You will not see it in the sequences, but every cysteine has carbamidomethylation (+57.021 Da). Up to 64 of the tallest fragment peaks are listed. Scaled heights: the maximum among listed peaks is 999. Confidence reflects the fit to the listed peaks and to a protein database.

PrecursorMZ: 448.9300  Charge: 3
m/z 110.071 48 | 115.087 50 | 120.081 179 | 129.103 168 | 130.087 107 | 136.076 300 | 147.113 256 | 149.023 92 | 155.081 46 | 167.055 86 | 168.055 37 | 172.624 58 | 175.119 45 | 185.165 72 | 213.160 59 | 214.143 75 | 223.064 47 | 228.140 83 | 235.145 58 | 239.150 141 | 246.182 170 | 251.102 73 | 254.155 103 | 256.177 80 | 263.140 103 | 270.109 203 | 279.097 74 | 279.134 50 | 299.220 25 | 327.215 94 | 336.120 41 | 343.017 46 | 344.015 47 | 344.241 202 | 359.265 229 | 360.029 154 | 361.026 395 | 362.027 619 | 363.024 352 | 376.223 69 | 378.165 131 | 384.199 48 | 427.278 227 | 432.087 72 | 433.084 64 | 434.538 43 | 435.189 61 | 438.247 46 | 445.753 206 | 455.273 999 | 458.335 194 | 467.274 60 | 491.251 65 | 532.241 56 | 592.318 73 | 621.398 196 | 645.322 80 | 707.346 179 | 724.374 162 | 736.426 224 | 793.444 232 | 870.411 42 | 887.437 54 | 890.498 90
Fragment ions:
147.113 → y1+
246.182 → y2+
359.265 → y3+
458.335 → y4+
621.398 → y5+
736.426 → y6+
793.444 → y7+
890.498 → y8+
445.753 → y8++
256.177 → b2+
327.215 → b3+
455.273 → b4+
228.140 → b4++
724.374 → b7+
887.437 → b8+
129.103 → y1-H2O+
130.087 → y1-NH3+
239.150 → b2-NH3+
120.081 → b2-NH3++
438.247 → b4-NH3+
592.318 → b6-NH3+
707.346 → b7-NH3+
870.411 → b8-NH3+
299.220 → a3+
427.278 → a4+
155.081 → internal-PG
185.165 → internal-VL-CO
213.160 → internal-VL
235.145 → internal-YV-CO
251.102 → internal-DY-CO
263.140 → internal-YV
270.109 → internal-PGD
279.097 → internal-DY
336.120 → internal-GDY
376.223 → internal-YVL
378.165 → internal-DYV
435.189 → internal-GDYV
491.251 → internal-DYVL
532.241 → internal-PGDYV
645.322 → internal-PGDYVL
136.076 → immonium Y
Matches:
- VRAQPGDYVLVK 90%
Mods: none
Chemical formula: C61H101N17O17
Calculated monoisotopic mass: 1343.7561 Da
Organism: Homo sapiens
Precursor neutral mass: 1343.768 Da
Order not fixed by the main ion series: V1-R2

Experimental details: Sample organism: Homo sapiens. Enzyme used for proteolysis: trypsin. For these spectra the fragmentation method was HCD.